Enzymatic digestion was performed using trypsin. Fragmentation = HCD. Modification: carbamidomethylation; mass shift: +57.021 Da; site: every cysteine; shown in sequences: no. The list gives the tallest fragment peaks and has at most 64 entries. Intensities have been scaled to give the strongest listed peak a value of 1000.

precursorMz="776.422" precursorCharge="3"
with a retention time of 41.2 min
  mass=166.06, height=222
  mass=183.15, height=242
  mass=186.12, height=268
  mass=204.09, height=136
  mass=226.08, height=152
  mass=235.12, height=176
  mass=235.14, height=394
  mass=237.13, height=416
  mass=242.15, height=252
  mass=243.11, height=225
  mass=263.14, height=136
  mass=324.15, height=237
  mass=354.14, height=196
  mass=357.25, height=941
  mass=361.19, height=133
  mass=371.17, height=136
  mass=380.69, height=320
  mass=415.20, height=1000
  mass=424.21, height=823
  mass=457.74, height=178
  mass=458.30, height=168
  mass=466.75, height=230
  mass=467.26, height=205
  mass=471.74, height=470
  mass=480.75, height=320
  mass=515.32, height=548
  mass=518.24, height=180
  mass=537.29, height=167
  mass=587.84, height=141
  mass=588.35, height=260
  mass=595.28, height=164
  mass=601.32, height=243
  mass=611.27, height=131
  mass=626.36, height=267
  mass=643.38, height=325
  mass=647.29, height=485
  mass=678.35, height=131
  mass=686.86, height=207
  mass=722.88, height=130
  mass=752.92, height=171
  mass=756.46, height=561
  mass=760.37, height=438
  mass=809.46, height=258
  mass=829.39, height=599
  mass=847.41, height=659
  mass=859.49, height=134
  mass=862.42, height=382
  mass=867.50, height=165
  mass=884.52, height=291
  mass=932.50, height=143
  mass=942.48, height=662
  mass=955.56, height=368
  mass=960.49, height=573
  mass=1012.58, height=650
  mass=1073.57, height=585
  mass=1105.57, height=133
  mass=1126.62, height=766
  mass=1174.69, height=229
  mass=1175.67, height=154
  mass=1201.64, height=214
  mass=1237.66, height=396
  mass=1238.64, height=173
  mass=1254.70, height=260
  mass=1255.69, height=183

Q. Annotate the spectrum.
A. 237.13 -> b2, 242.15 -> internal LQ, 243.11 -> internal QN, 324.15 -> b6 2+, 354.14 -> internal SHE, 357.25 -> y3, 371.17 -> internal QNGA, 380.69 -> b7 2+, 415.20 -> b8-H2O 2+, 424.21 -> b8 2+, 458.30 -> y4, 471.74 -> b9-H2O 2+, 480.75 -> b9 2+, 515.32 -> y5, 518.24 -> b5, 537.29 -> b10 2+, 601.32 -> b11 2+, 626.36 -> y6-NH3, 643.38 -> y6, 647.29 -> b6, 686.86 -> b13 2+, 756.46 -> y7, 760.37 -> b7, 829.39 -> b8-H2O, 847.41 -> b8, 867.50 -> y8-NH3, 884.52 -> y8, 932.50 -> a9, 942.48 -> b9-H2O, 955.56 -> y9, 960.49 -> b9, 1012.58 -> y10, 1073.57 -> b10, 1126.62 -> y11, 1201.64 -> b11, 1237.66 -> y12-NH3

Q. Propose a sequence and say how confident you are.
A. VHGSHELSILQNGAQLQGTPIK
Reliability: very high
Other contenders: n/a

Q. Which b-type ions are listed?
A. b2, b5, b6, b7, b8, b9, b10, b11 and b13.

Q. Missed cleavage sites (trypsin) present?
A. No missed cleavages.

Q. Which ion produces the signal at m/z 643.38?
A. The signal at m/z 643.38 is annotated y6: the last 6 residues (QGTPIK), charge 1+.